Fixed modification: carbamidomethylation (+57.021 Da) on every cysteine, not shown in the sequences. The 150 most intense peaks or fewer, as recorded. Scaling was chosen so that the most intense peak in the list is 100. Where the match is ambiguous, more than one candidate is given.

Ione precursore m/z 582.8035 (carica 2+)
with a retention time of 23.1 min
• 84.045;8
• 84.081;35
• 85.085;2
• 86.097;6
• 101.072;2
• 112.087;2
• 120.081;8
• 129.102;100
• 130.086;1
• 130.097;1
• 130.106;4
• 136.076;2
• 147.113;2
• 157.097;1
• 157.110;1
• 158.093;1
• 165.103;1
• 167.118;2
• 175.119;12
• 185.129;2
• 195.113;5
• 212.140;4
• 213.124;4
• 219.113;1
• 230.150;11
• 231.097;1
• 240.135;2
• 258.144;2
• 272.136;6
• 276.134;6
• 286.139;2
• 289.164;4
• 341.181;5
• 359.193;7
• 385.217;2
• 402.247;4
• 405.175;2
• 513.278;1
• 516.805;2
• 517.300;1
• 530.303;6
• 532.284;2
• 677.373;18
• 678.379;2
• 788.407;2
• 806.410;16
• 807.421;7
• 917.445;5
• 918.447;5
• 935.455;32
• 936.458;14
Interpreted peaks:
ion	m/z
y1 +R	175.119
y2 +N	289.164
y3 +L	402.247
y4 +Q	530.303
y5 +F	677.373
y6 +E	806.410
y7 +E	935.455
y8(2+) +K	532.284
b2 +TK	230.150
b3 +E	359.193
y1-H2O	157.110
y1-NH3	158.093
y2-NH3	272.136
y3-NH3	385.217
y4-NH3	513.278
y6-H2O	788.407
y7-H2O	917.445
b2-H2O	212.140
b2-NH3	213.124
b3-H2O	341.181
KE-H2O internal	240.135
KE internal	258.144
FQ internal	276.134
EFQ internal	405.175
immonium E-H2O	84.045
immonium K-NH3	84.081
immonium L/I	86.097
immonium Q	101.072
immonium R-NH3	112.087
immonium F	120.081
immonium K-NH3 13C	85.085
y5 13C	678.379
y6 13C	807.421
y7-H2O 13C	918.447
y7 13C	936.458
Peptide: TKEEFQLNR [0.99]
PTMs: none
Cleavages seen: 8 of 8
Order taken from the database: none

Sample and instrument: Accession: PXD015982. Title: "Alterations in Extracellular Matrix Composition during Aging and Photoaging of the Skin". Biological source: Homo sapiens. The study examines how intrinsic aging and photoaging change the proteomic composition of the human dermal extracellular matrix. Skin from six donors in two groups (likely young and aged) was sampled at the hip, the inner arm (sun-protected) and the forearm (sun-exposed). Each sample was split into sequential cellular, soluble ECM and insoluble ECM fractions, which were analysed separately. Experimental condition: material: skin, inner arm (sun-protected). The proteins had been digested by trypsin. Measurements were performed with LTQ Orbitrap Velos as the instrument.